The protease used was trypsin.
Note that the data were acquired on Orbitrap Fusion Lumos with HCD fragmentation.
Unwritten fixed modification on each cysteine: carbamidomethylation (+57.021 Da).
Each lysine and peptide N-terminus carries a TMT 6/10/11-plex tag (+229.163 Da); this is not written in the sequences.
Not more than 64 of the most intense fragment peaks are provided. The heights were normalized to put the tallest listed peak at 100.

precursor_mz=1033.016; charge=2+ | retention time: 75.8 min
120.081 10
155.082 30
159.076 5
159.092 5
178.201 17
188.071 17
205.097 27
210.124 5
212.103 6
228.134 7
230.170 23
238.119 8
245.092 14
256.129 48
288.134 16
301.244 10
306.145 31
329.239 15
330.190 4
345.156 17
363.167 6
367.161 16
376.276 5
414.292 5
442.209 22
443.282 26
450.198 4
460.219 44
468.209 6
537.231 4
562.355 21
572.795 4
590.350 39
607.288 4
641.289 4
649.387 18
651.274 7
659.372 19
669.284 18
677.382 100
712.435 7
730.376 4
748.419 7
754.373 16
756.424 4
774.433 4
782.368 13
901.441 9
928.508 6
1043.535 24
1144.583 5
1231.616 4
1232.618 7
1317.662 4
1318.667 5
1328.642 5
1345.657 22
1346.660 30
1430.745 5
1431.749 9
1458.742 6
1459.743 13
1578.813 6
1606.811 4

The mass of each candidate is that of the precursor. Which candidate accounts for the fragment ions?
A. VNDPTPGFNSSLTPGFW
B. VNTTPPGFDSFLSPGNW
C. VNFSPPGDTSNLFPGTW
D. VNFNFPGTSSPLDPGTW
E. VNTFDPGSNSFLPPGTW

Option C. b and y ion matches: 6 for A, 3 for B, 16 for C, 7 for D and 6 for E.

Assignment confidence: very high, 99%
Peak assignments:
120.081: imm(F)
155.082: internal PG
159.076: internal GT
159.092: imm(W)
205.097: y_1
228.134: internal NL
230.170: intact tag
238.119: internal PGT-H2O
256.129: internal PGT
288.134: y_2-H2O
301.244: a_1
306.145: y_2
329.239: b_1
345.156: y_3-H2O
363.167: y_3
367.161: internal PPGD
442.209: y_4-H2O
443.282: b_2
460.219: y_4
468.209: internal PPGDT
562.355: a_3
590.350: b_3
607.288: y_5
649.387: a_4
659.372: b_4-H2O
677.382: b_4
756.424: b_5-H2O
774.433: b_5
928.508: b_7
1043.535: b_8
1144.583: b_9
1231.616: b_10
1317.662: a_11
1318.667: a_11 isotope
1328.642: b_11-NH3
1345.657: b_11
1346.660: b_11 isotope
1430.745: a_12
1458.742: b_12